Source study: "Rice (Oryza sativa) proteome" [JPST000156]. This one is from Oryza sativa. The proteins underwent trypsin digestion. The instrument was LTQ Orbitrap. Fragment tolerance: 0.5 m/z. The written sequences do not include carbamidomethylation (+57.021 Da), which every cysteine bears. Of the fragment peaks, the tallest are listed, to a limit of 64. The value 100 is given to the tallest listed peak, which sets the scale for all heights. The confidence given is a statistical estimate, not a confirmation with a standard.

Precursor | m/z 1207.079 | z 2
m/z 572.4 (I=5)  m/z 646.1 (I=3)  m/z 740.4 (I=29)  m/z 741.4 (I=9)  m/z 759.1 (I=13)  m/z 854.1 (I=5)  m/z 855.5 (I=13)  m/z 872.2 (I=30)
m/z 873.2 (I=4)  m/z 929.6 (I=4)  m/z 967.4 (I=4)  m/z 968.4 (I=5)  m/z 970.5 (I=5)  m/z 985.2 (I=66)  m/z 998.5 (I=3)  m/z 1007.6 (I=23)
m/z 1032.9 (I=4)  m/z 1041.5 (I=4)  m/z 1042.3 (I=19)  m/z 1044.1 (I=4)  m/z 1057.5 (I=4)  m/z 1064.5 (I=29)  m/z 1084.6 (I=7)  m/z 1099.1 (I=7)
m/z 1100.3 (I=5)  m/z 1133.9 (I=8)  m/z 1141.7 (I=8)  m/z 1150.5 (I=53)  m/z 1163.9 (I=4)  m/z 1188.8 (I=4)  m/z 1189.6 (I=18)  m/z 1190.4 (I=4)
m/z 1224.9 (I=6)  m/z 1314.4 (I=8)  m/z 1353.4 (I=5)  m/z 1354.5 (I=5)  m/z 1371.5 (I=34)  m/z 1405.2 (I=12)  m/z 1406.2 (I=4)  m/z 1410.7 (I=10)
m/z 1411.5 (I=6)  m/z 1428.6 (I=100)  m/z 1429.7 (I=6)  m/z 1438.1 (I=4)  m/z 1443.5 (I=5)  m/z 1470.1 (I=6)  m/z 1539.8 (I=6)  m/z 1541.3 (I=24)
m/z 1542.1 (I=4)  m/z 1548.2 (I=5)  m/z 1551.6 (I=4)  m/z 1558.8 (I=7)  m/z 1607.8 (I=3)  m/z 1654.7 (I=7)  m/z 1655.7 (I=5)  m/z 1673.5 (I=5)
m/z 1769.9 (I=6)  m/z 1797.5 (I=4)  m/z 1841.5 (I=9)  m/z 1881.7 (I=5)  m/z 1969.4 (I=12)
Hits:
  (ac)-ATANPFDLLGGDDNDDPAQLLAK, 0.99
Mods: acetylation on the N-terminus
Molecular formula: C104H161N27O39
Matched intensity: 79%
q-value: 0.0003
Protein match: Hyaluronan/mRNA-binding protein domain-containing protein (OSJNBa0053E05.13, Q6I5H3)
Residues: 2-24
Taxon: Oryza sativa
Observed mass: 2412.143 Da
Residues the ladder does not order: T2-A3, P5-F6, P17-A18, L20-K23
Marked peaks: 572.4: y(5) | 740.4: y(7) | 741.4: y(7) isotope | 759.1: b(7) | 854.1: b(8)-H2O | 855.5: y(8) | 872.2: b(8) | 873.2: b(8) isotope | 967.4: b(9)-H2O | 968.4: b(9)-NH3 | 970.5: y(9) | 985.2: b(9) | 1007.6: y(19)(2+) | 1042.3: b(10) | 1064.5: y(20)(2+) | 1084.6: y(10) | 1141.7: y(22)-H2O(2+) | 1150.5: y(22)(2+) | 1314.4: y(12) | 1353.4: y(13)-H2O | 1354.5: y(13)-NH3 | 1371.5: y(13) | 1410.7: y(14)-H2O | 1428.6: y(14) | 1429.7: y(14) isotope | 1443.5: b(14) | 1541.3: y(15) or b(15)-NH3 | 1654.7: y(16) | 1655.7: y(16) isotope | 1673.5: b(16) | 1769.9: y(17) | 1841.5: b(18) | 1969.4: b(19)